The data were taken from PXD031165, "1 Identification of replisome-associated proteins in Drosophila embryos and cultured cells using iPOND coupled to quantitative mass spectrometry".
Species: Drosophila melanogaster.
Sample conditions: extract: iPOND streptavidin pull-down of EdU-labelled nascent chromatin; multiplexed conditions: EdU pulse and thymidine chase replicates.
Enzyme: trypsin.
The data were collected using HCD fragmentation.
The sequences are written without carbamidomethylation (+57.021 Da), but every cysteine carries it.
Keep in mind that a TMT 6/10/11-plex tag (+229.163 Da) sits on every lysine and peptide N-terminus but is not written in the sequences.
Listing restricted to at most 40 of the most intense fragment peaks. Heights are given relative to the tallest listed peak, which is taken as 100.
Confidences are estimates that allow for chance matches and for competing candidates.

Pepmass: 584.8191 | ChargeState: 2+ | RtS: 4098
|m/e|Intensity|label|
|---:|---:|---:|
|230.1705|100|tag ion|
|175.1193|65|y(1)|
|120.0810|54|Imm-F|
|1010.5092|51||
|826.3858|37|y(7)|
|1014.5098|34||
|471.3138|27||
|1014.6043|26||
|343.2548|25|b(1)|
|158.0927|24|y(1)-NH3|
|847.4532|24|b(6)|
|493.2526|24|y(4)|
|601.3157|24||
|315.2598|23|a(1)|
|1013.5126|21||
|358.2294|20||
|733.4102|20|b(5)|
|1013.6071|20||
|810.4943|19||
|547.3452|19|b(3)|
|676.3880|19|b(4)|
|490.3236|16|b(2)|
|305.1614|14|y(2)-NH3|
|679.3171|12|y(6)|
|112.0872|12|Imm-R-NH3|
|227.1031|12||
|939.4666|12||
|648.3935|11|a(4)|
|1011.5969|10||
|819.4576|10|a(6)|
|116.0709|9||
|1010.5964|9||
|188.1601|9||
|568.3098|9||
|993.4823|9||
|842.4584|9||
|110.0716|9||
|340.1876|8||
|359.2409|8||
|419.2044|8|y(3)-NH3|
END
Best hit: IFGEGNFR
Match confidence: 0.99
Modifications: only the fixed ones; Elemental formula: C51[13C]4H82N13[15N]O14; Precursor mass error: -0.3 ppm; Share of listed intensity explained: 59%; Backbone bonds with an ion: 7 of 7; Residues the ladder does not order: none